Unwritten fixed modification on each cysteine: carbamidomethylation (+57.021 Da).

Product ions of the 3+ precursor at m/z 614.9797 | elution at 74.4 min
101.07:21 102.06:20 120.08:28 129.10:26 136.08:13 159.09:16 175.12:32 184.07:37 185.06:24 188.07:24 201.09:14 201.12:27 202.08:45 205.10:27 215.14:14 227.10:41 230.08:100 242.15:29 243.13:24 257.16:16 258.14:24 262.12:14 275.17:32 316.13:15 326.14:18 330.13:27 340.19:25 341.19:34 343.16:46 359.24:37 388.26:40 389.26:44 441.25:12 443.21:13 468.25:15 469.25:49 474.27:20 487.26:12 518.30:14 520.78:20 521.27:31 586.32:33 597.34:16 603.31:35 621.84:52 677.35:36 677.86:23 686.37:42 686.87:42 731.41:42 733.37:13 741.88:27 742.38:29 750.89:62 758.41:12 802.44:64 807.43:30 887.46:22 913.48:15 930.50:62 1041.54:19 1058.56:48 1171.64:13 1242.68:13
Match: NDLEEALQQAKEDLAR (99%)
Modified residues: none
Monoisotopic mass: 1841.9119 Da
Precursor error: +2.9 ppm
Explained intensity: 63%
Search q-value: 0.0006
Protein: Keratin, type II cytoskeletal 2 epidermal (KRT2, P35908)
Cleavage: one end was not made by the enzyme
Order not shown by the fragments: N1-D2, L14-A15
Peak assignments: 175.12: y1+ +R, 359.24: y3+ +LA, 474.27: y4+ +D, 603.31: y5+ +E, 731.41: y6+ +K, 802.44: y7+ +A, 930.50: y8+ +Q, 1058.56: y9+ +Q, 1171.64: y10+ +L, 586.32: y10++, 1242.68: y11+ +A, 621.84: y11++, 686.37: y12++ +E, 750.89: y13++ +E, 807.43: y14++ +L, 230.08: b2+ +ND, 343.16: b3+ +L, 913.48: y8-NH3+, 1041.54: y9-NH3+, 520.78: y9-H2O++, 521.27: y9-NH3++, 677.86: y12-NH3++, 741.88: y13-H2O++, 326.14: b3-NH3+, 202.08: a2+, 201.09: EA internal, 215.14: LE-CO internal, 242.15: LQ internal, 243.13: LE internal, 258.14: KE internal, 330.13: EEA internal, 443.21: LEEA internal, 101.07: Q immonium, 102.06: E immonium, 686.87: y12++ 13C, 742.38: y13-H2O++ 13C

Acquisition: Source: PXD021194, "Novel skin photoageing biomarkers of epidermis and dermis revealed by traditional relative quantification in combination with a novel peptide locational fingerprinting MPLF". The sample was sourced from Homo sapiens. Conditions of this sample: material: skin epidermis. enzyme=trypsin. Precursors were fragmented using HCD; instrument: Q Exactive.